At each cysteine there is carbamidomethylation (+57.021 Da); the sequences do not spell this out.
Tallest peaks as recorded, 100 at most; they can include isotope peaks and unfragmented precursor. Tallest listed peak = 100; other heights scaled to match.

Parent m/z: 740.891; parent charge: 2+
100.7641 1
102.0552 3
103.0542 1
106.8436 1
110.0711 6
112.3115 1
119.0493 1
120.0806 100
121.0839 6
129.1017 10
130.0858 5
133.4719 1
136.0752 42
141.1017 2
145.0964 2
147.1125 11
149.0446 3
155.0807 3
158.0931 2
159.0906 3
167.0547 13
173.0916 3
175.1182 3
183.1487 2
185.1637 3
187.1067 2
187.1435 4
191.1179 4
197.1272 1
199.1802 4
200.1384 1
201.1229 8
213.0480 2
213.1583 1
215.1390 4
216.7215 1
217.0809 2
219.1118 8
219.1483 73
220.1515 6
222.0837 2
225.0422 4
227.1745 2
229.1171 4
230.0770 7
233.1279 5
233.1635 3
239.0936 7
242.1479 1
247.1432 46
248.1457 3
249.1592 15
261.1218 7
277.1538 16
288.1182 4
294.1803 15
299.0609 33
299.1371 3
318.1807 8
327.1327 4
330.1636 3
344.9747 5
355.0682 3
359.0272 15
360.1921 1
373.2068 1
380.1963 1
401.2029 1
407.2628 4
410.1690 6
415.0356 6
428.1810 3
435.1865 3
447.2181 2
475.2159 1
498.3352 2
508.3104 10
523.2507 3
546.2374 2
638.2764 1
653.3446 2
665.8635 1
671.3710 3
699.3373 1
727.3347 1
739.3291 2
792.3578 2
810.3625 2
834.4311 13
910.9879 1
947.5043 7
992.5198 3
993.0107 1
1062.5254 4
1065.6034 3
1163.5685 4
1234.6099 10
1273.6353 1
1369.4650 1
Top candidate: VFATDIYYTIFK [confident, 99%]
PTMs: none; Elemental formula: C74H105N13O19; Share of listed intensity explained: 66%; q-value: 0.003; Source protein: Peptidase M3A/M3B catalytic domain-containing protein (DASC09_036570, A0AAV5QP18); Position in protein: 617-628; Measured neutral mass: 1479.767 Da
Fragment matches:
* 147.1125 = y1
* 294.1803 = y2
* 407.2628 = y3
* 508.3104 = y4
* 671.3710 = y5
* 834.4311 = y6
* 247.1432 = b2
* 318.1807 = b3
* 129.1017 = y1-H2O
* 130.0858 = y1-NH3
* 277.1538 = y2-NH3
* 219.1483 = a2
* 145.0964 = int(AT-CO)
* 155.0807 = int(AT-H2O)
* 173.0916 = int(AT)
* 187.1435 = int(TI-CO)
* 191.1179 = int(FA-CO)
* 197.1272 = int(TI-H2O)
* 201.1229 = int(DI-CO)
* 215.1390 = int(TI)
* 217.0809 = int(TD)
* 219.1118 = int(FA)
* 229.1171 = int(DI)
* 288.1182 = int(ATD)
* 299.1371 = int(YY-CO)
* 327.1327 = int(YY)
* 330.1636 = int(TDI)
* 401.2029 = int(ATDI)
* 410.1690 = int(YYT-H2O)
* 428.1810 = int(YYT)
* 435.1865 = int(FATD)
* 120.0806 = F immonium
* 136.0752 = Y immonium
* 121.0839 = F immonium iso1
* 220.1515 = a2 iso1
* 248.1457 = b2 iso1

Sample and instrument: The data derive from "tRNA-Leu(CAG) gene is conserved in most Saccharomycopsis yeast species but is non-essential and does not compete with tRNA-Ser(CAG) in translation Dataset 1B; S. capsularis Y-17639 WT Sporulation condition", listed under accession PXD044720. Taxonomy: Saccharomycopsis capsularis. Experimental condition: strain: Y-17639; genotype: wild type; material: cells; medium: YM agar; time: 24 days; condition: sporulation. Proteins were cut into peptides with trypsin. Spectra were acquired on Q Exactive. Fragments with a clear isotope pattern were recalculated as singly charged ions.